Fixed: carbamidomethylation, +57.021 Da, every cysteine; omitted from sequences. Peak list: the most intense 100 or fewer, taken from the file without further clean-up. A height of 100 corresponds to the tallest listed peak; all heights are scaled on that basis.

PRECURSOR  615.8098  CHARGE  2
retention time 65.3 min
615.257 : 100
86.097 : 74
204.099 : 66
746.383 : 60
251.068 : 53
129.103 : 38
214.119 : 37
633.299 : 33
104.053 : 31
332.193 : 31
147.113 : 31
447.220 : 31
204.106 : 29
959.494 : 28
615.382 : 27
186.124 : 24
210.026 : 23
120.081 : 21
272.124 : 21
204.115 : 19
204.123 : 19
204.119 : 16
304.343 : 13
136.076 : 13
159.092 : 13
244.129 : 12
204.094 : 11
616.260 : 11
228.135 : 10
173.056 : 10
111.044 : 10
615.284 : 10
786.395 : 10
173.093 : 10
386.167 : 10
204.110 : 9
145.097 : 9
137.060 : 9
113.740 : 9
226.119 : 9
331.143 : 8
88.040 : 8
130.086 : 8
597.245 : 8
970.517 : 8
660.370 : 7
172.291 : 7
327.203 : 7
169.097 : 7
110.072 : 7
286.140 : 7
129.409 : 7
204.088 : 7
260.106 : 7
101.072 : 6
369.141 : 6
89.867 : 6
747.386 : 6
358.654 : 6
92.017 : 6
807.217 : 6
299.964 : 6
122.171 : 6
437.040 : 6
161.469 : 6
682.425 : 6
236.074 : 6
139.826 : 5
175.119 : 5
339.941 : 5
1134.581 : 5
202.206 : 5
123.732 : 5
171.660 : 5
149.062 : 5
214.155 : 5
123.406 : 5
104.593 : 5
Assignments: 147.11 y1 | 332.19 y3 | 447.22 y4 | 633.30 y5 | 746.38 y6 | 959.49 y8 | 173.06 b2 | 272.12 b3 | 386.17 b4 | 129.10 y1-H2O | 130.09 y1-NH3 | 369.14 b4-NH3 | 88.04 a1 | 244.13 a3 | 327.20 NVL internal | 86.10 imm. L/I | 101.07 imm. Q | 159.09 imm. W | 747.39 y6 isotope
Leading candidate: DGVNVLWDGQK [secure, 99%]
Modified residues: none
Intensity explained: 35%
Bond coverage: 8 of 10
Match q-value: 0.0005
Measured neutral mass: 1229.605 Da
Cleavage: one end was not made by the enzyme
Residues the ladder does not order: D1-G2, G9-Q10

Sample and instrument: Proteins were digested with trypsin. The experiment used Q Exactive as its mass spectrometer.